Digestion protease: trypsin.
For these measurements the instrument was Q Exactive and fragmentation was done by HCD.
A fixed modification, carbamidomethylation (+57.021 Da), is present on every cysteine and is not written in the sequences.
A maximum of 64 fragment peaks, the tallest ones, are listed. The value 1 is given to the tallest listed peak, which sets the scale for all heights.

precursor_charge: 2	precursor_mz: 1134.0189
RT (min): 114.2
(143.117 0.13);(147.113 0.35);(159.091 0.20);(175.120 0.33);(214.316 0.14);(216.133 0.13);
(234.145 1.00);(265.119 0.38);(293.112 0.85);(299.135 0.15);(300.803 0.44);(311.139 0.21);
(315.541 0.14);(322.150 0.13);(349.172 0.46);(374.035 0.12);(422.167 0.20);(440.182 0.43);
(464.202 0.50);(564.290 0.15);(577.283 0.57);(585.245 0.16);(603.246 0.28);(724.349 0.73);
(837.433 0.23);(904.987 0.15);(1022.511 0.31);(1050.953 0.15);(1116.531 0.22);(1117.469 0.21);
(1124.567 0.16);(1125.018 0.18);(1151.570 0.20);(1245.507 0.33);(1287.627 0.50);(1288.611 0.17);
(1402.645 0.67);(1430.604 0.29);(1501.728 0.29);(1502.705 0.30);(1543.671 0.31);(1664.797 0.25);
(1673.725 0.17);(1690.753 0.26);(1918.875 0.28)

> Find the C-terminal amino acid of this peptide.
Residue: lysine (K).

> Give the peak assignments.
147.113 y1 +K; 234.145 y2 +S; 349.172 y3 +D; 464.202 y4 +D; 577.283 y5 +L; 724.349 y6 +F; 837.433 y7 +L; 1022.511 y9 +GQ; 1287.627 y11 +HQ; 1402.645 y12 +D; 1501.728 y13 +V; 1664.797 y14 +Y; 293.112 b2 +EY; 440.182 b3 +F; 603.246 b4 +Y; 1117.469 b8; 1245.507 b9 +Q; 1430.604 b11 +GQ; 1543.671 b12 +L; 1690.753 b13 +F; 1918.875 b15 +LD; 216.133 y2-18; 422.167 b3-18; 585.245 b4-18; 1673.725 b13-17; 265.119 a2; 1125.018 precursor-18^2; 311.139 internal-YF

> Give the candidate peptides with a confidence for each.
EYFYYVDHQGQLFLDDSK (prob. 99%)

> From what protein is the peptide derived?
UPF0598 protein C8orf82 homolog (Q642A4), residues 44 to 61.

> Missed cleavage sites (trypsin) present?
None.